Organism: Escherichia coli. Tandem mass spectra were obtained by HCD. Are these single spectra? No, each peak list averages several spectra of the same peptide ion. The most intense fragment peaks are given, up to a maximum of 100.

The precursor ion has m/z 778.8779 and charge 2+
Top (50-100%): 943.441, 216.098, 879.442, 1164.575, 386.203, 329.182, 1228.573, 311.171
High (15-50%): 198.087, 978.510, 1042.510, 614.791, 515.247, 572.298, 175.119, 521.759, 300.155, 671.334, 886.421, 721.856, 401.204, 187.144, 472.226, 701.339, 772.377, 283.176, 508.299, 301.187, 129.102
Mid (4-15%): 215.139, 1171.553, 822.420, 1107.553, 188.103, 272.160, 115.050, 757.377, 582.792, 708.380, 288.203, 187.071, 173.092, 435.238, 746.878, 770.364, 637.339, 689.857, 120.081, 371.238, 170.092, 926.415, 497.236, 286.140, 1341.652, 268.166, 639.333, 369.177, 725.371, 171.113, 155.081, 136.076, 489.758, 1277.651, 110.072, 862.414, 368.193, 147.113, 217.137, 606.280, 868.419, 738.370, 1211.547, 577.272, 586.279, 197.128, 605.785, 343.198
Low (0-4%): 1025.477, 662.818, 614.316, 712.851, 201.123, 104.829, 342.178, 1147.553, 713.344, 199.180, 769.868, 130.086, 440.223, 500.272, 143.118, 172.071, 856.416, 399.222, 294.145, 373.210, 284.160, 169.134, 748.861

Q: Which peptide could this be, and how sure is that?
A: [Carbamyl]-ATLGEVGNAEHM[Oxidation]LR (confidence 99%)

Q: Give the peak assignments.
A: y1 +R 175.12, y2 +L 288.20, y3 +M[Oxidation] 435.24, y4 +H 572.30, y5 +E 701.34, y6 +A 772.38, y7 +N 886.42, y8 +G 943.44, y8²⁺ 472.23, y9 +V 1042.51, y9²⁺ 521.76, y10 +E 1171.55, y10²⁺ 586.28, y11 +G 1228.57, y11²⁺ 614.79, y12 +L 1341.65, y13²⁺ +T 721.86, b1 +[Carbamyl]-A 115.05, b2 +T 216.10, b3 +L 329.18, b4 +G 386.20, b5 +E 515.25, b6 +V 614.32, b7 +G 671.33, b9 +NA 856.42, y3-CH4SO 371.24, y4-CH4SO 508.30, y5-CH4SO 637.34, y6-CH4SO 708.38, y7-CH4SO 822.42, y8-CH4SO 879.44, y8-NH3 926.42, y8-CH4SO²⁺ 440.22, y9-CH4SO 978.51, y9-NH3 1025.48, y9-CH4SO²⁺ 489.76, y10-CH4SO 1107.55, y10-H2O²⁺ 577.27, y11-CH4SO 1164.58, y11-NH3 1211.55, y11-CH4SO²⁺ 582.79, y11-H2O²⁺ 605.79, y11-NH3²⁺ 606.28, y12-CH4SO 1277.65, y12-NH3²⁺ 662.82, y13-CH4SO²⁺ 689.86, y13-H2O²⁺ 712.85, y13-NH3²⁺ 713.34, b2-H2O 198.09, b3-H2O 311.17, b4-H2O 368.19, b5-H2O 497.24, a2 188.10, a3 301.19, prec-CH4SO²⁺ 746.88, prec-H2O²⁺ 769.87, prec-NH3²⁺ 770.36, internal-LG-CO 143.12, internal-LG 171.11, internal-GN 172.07, internal-GE 187.07, internal-TL-CO 187.14, internal-TL-H2O 197.13, internal-TL 215.14, internal-TLG 272.16, internal-GEV 286.14, internal-LGE 300.16, internal-VGNA 342.18, internal-LGEV 399.22, internal-TLGE 401.20, Imm-H 110.07

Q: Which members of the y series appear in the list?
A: y1, y2, y3, y4, y5, y6, y7, y8, y9, y10, y11, y12 and y13.